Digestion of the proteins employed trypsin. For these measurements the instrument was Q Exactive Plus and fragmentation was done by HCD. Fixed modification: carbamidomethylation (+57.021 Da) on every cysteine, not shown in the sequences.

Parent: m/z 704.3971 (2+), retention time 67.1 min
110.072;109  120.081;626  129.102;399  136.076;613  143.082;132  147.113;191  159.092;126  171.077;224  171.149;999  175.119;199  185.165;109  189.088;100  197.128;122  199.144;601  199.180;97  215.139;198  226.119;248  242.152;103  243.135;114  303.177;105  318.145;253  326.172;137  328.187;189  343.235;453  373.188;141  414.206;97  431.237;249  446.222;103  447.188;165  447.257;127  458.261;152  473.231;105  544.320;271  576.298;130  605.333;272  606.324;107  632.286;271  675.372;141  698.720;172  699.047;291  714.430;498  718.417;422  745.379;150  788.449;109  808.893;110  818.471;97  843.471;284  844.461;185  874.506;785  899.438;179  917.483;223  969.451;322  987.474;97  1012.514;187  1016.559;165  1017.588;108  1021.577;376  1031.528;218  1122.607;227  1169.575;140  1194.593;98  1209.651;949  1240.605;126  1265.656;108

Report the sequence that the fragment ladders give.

The 2+ precursor ion, m/z 704.3971, has neutral mass 1406.780 Da.

The y ions, taken from the C-terminus, build up from water plus a proton (19.018):
y1 147.113: +128.095 = K
y3 343.235: +196.122 = perhaps P + V (order unknown)
y4 458.261: +115.026 = D
y5 605.333: +147.072 = F
y6 718.417: +113.084 = L/I
y(n) 874.506: +156.089 = perhaps R, or G + V (order unknown)
y(n) 1021.577: +147.071 = F
y(n) 1122.607: +101.030 = T
y(n) 1209.651: +87.044 = S
Beyond the last y ion, up to the whole peptide (MH+): 198.14 = maybe V + V

From these steps alone: <198.14>STF<156.089>LFD<196.122>K. Leu and Ile weigh the same, so both are written L.

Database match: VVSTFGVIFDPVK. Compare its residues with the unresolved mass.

The gap of 198.14 is VV, calculated 198.137.
The gap of 156.089 is GV, calculated 156.090.
The gap of 196.122 is PV, calculated 196.121.
The peptide's calculated mass is 1406.781 Da.

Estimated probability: 99%
What each peak is: 171.149 (a2) | 1209.651 (y11) | 874.506 (y8) | 120.081 (immonium F) | 199.144 (b2) | 343.235 (y3) | 718.417 (y6) | 129.102 (y1-H2O) | 1021.577 (y9) | 605.333 (y5) | 1122.607 (y10) | 147.113 (y1) | 458.261 (y4)